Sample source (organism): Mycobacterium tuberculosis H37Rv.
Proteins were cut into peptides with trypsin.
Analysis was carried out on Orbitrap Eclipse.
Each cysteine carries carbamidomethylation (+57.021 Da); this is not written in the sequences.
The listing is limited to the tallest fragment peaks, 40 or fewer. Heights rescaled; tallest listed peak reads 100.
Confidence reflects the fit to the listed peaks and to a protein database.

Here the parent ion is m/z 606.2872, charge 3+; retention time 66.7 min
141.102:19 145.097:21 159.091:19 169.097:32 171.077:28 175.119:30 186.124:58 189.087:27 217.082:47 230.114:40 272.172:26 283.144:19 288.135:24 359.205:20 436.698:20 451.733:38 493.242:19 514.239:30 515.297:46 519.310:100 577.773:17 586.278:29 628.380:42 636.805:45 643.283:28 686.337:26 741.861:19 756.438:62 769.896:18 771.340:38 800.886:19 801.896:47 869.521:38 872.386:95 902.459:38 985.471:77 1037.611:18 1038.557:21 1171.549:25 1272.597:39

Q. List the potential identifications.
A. TDTQVTWLTQESHDR
Match confidence: secure
Other candidates: n/a

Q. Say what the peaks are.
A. 175.119: y1+, 514.239: y4+, 643.283: y5+, 771.340: y6+, 872.386: y7+, 436.698: y7++, 985.471: y8+, 493.242: y8++, 1171.549: y9+, 586.278: y9++, 1272.597: y10+, 636.805: y10++, 686.337: y11++, 800.886: y13++, 217.082: b2+, 189.087: a2+, 230.114: internal TQ, 288.135: internal TW, 159.091: W immonium
Apparently also in the isolation window: SSPALQLGVSPR [z=2] - 272.172: y2+, 359.205: y3+, 515.297: y5+, 628.380: y6+, 756.438: y7+, 869.521: y8+, 1037.611: y10+